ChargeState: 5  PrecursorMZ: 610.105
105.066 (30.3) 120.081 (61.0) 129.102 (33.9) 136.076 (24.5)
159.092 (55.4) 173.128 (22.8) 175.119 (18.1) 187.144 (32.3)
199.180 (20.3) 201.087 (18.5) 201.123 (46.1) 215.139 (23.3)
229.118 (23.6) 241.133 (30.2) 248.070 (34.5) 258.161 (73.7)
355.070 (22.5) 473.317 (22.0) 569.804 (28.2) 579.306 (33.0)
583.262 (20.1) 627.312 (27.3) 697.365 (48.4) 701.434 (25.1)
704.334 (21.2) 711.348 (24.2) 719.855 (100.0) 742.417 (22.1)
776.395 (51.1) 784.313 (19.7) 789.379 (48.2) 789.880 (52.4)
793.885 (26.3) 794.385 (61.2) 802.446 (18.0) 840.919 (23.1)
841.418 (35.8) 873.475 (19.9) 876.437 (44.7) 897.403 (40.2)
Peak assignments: 120.081: immonium F; 159.092: immonium W; 175.119: y1; 201.087: internal AE; 201.123: internal DL-CO; 229.118: internal DL; 258.161: a2; 473.317: y4; 569.804: y10 2+; 583.262: b10-NH3 2+; 627.312: y11 2+; 701.434: y6; 711.348: y13-NH3 2+; 719.855: y13 2+; 776.395: y14 2+; 840.919: y15 2+; 841.418: y15 2+ 13C; 873.475: y8; 876.437: y16 2+
Sequence: WVGGQHPC[Carbamidomethyl]FIIAEIGQN[Deamidated]HQGDLDVAKR
Certainty: 0.75
Could also be: WVGGQHPC[Carbamidomethyl]FIIAEIGQ[Deamidated]NHQGDLDVAKR (confidence 0.10); WVGGQHPC[Carbamidomethyl]FIIAEIGQNHQ[Deamidated]GDLDVAKR (confidence 0.05)
The site of the modification is ambiguous.
Protein match: N-acetylneuraminate-9-phosphate synthase (NANS, Q9NR45); Residues: 12-38; Taxon: Homo sapiens

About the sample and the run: Sample from Homo sapiens. Recorded for this sample: material: prostate tissue, FFPE radical prostatectomy; extract: whole cell protein extract, FASP digest; method: super-SILAC spike-in, SAX fractionation, Q Exactive. Protease for the digest: trypsin. Acquired with HCD fragmentation.